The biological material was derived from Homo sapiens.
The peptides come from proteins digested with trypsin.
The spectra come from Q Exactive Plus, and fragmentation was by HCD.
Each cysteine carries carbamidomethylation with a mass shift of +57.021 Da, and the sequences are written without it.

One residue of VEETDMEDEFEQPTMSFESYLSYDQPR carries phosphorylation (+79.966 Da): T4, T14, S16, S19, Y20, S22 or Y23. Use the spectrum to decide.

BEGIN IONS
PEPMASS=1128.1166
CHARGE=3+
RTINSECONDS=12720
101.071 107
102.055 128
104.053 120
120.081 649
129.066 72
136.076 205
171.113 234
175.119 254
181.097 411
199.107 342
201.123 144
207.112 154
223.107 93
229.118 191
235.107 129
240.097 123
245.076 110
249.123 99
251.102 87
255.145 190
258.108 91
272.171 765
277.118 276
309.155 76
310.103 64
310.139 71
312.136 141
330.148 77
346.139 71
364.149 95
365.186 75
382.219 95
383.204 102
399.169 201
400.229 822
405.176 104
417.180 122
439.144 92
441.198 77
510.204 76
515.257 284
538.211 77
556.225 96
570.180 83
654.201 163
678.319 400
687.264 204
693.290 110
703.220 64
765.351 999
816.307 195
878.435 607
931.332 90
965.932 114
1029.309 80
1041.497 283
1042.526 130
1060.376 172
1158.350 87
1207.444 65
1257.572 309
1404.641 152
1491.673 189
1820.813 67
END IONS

T4 carries the modification: VEET(+79.97)DMEDEFEQPTMSFESYLSYDQPR. ion(s): b5 at 654.201, b8 at 1029.309 and b9 at 1158.350 | fits: T4 | does not fit: T14. For b5 at 654.201, b9 at 1158.350 and y12 at 1491.673, T4 gives a match and placement on S16 gives none. A fit to b5 at 654.201, y10 at 1257.572 and y12 at 1491.673 is obtained with T4 and not with S19.

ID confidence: firm
Fragment ions:
m/z 765.351: y6
m/z 400.229: y3
m/z 272.171: y2
m/z 120.081: Imm-F
m/z 878.435: y7
m/z 181.097: internal PT-H2O
m/z 678.319: y5
m/z 199.107: internal PT
m/z 1257.572: y10
m/z 515.257: y4
m/z 1041.497: y8
m/z 277.118: internal EF
m/z 175.119: y1
m/z 171.113: internal PT-CO
m/z 136.076: Imm-Y
m/z 687.264: b6-H3PO4
m/z 816.307: b7-H3PO4
m/z 229.118: b2
m/z 255.145: y2-NH3
m/z 1491.673: y12
m/z 1060.376: b9-H3PO4
m/z 654.201: b5
m/z 207.112: internal SF-CO
m/z 1404.641: y11
m/z 201.123: a2
m/z 312.136: internal PTM-H2O
m/z 235.107: internal SF
m/z 102.055: Imm-E
m/z 240.097: internal EQ-H2O
m/z 417.180: internal PTMS
m/z 104.053: Imm-M
m/z 965.932: y16-H2O^2+
m/z 693.290: internal PTMSFE
m/z 245.076: internal ED
m/z 101.071: Imm-Q
m/z 405.176: internal FEQ
m/z 383.204: y3-NH3
m/z 249.123: internal EF-CO
m/z 556.225: b5-H3PO4
m/z 382.219: y3-H2O
m/z 364.149: internal SFE
m/z 223.107: internal SY-CO
m/z 258.108: internal EQ
m/z 931.332: b8-H3PO4
m/z 1158.350: b9
m/z 251.102: internal SY
m/z 1029.309: b8
m/z 441.198: b4-H3PO4
m/z 330.148: internal PTM
m/z 346.139: internal SFE-H2O
m/z 1820.813: y15
m/z 1207.444: b10-H3PO4